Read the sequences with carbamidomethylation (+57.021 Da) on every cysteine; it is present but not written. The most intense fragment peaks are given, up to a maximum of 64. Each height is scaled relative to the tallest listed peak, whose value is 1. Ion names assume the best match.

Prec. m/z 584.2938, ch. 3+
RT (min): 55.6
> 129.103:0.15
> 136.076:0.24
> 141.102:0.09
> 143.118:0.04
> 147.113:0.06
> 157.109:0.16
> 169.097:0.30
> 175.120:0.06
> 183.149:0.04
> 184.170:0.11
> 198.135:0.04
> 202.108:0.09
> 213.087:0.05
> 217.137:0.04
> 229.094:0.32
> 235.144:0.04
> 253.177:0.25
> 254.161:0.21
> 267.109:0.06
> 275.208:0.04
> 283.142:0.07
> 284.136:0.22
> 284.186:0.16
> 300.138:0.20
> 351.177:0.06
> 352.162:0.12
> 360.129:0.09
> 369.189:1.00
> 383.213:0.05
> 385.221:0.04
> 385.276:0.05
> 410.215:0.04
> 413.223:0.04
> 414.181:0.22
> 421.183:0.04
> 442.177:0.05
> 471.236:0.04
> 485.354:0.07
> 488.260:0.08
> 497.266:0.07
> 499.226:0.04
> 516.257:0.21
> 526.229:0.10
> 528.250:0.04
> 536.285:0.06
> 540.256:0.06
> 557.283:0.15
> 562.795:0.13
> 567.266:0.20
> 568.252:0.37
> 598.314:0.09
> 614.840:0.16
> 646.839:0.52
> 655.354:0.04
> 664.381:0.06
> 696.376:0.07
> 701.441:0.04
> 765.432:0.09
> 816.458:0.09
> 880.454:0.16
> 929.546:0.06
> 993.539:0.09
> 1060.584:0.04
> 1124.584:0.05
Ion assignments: 157.109: y1-H2O, 175.120: y1, 229.094: b3, 300.138: int PAM, 360.129: b4, 383.213: y6^2, 413.223: int PAMI, 442.177: b5-NH3, 488.260: y8-H2O^2, 497.266: y8^2, 528.250: int PAMID, 536.285: y4, 562.795: y9^2, 598.314: y10^2, 614.840: y11-CH4SO^2, 646.839: y11^2, 664.381: y5, 696.376: y12^2, 765.432: y6, 816.458: y7-CH4SO, 880.454: y7, 929.546: y8-CH4SO, 993.539: y8, 1060.584: y9-CH4SO, 1124.584: y9
Possible peptides:
1) GGNMVPAMIDTKLM[+15.9949]TR	0.99
Modified residues: oxidation on M14 | Chemical formula: C72H127N21O23S3 | Matched intensity: 35% | Bond coverage: 11 of 15 | Protein match: Manganese stabilising protein (PsbO, D8LG03) | Protein positions: 136-151 | Taxon: Ectocarpus siliculosus | Measured neutral mass: 1749.860 Da

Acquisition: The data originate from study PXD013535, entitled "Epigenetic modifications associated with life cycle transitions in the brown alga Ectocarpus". Sample from Ectocarpus siliculosus. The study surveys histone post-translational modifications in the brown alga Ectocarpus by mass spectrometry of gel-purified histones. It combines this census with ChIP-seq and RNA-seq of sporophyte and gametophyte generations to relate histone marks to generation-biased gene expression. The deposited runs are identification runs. The sample: strain: Ec32; material: histones from isolated nuclei; extract: acid-extracted histones, SDS-PAGE gel band, protease digest. Proteolysis was carried out with trypsin. The spectra come from Q Exactive HF-X, and fragmentation was by HCD.